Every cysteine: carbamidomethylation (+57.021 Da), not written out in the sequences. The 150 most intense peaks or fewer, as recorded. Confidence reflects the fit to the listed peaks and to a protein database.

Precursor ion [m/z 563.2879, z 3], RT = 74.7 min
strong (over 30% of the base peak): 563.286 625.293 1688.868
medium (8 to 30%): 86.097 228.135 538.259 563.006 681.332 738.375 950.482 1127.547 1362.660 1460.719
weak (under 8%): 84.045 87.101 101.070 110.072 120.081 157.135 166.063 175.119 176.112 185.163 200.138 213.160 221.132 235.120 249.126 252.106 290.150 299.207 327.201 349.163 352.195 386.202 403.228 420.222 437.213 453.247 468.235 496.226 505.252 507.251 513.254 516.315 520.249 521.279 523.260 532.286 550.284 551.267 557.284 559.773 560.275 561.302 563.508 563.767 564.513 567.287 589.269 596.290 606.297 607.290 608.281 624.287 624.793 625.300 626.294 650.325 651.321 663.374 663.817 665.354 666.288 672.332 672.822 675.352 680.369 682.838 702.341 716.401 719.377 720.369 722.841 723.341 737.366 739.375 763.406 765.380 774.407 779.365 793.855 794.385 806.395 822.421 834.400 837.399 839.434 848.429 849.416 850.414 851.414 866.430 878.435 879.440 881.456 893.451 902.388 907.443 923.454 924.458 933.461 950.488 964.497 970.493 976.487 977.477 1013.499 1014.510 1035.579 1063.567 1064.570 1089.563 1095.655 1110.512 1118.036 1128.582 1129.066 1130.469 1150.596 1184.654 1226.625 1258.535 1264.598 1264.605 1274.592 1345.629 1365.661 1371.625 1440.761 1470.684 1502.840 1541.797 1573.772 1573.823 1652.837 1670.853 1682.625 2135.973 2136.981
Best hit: GGLVPHNFQISTFDR (secure)
Chemical formula: C76H114N22O22 | Theoretical neutral mass: 1686.8478 Da | Precursor error: -3.5 ppm | Share of listed intensity explained: 55% | Bond coverage: 13 of 14 | Measured neutral mass: 1686.842 Da | Residues whose order the peaks leave open: none
Peak assignments:
mz,ion
175.119,y1+
290.150,y2+
437.213,y3+
538.259,y4+
625.293,y5+
738.375,y6+
866.430,y7+
1013.499,y8+
507.251,y8++
1127.547,y9+
1264.598,y10+
681.332,y11++
1460.719,y12+
1573.823,y13+
228.135,b3+
327.201,b4+
675.352,b7+
822.421,b8+
950.482,b9+
1063.567,b10+
532.286,b10++
1150.596,b11+
520.249,y4-H2O+
720.369,y6-H2O+
848.429,y7-H2O+
849.416,y7-NH3+
1110.512,y9-NH3+
624.287,y10-NH3++
672.332,y11-H2O++
672.822,y11-NH3++
933.461,b9-NH3+
567.287,b11-NH3++
200.138,a3+
299.207,a4+
557.284,precursor-H2O+++
563.286,precursor+++
185.163,internal LV-CO
213.160,internal LV
235.120,internal PH
349.163,internal PHN
496.226,internal PHNF
737.366,internal PHNFQI
84.045,imm(Q-NH3)
86.097,imm(L/I)
101.070,imm(Q)
110.072,imm(H)
120.081,imm(F)
87.101,imm(L/I) isotope
624.793,y10-NH3++ isotope
626.294,y5+ isotope
739.375,y6+ isotope
850.414,y7-NH3+ isotope
1014.510,y8+ isotope
1064.570,b10+ isotope

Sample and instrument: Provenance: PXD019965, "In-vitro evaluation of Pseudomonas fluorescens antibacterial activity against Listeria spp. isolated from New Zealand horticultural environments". This one is from Pseudomonas fluorescens. Pseudomonas fluorescens isolates from an apple packhouse that inhibit Listeria on solid media were profiled by whole-cell lysate proteomics to compare secretion system proteins, especially the type VI secretion system, among strains. Four strains were analysed. Sample conditions: material: cells; medium: BHI broth; time: 24 h growth; extract: whole-cell lysate, tryptic digest. Peptides were produced with trypsin as the protease. Source instrument: TripleTOF 6600.